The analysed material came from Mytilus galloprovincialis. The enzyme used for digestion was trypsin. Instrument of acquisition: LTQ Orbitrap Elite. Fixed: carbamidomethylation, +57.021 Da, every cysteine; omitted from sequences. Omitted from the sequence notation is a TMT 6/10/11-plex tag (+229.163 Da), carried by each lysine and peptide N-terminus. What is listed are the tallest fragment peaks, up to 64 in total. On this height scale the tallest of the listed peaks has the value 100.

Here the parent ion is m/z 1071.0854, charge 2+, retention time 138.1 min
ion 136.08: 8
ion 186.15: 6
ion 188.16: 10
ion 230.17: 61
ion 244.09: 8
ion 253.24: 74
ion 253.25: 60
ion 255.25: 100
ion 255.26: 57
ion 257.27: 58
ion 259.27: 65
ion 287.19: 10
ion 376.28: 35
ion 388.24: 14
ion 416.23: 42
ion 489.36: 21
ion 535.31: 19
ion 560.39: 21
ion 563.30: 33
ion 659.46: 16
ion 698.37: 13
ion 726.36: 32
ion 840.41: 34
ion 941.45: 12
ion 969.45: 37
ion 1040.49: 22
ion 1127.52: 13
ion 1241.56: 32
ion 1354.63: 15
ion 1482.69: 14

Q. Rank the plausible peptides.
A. GEFYNEASNLQVAIK (0.99)

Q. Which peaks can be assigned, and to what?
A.
136.08: imm. Y
230.17: intact tag
244.09: int NE
287.19: b1
376.28: y1
388.24: a2
416.23: b2
489.36: y2
535.31: a3
560.39: y3
563.30: b3
659.46: y4
698.37: a4
726.36: b4
840.41: b5
969.45: b6
1040.49: b7
1127.52: b8
1241.56: b9
1482.69: b11

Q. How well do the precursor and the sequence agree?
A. The deviation from the calculated m/z of 1071.0858 is -0.4 ppm.

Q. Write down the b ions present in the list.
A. b1, b2, b3, b4, b5, b6, b7, b8, b9 and b11.

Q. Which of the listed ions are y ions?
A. y1, y2, y3 and y4.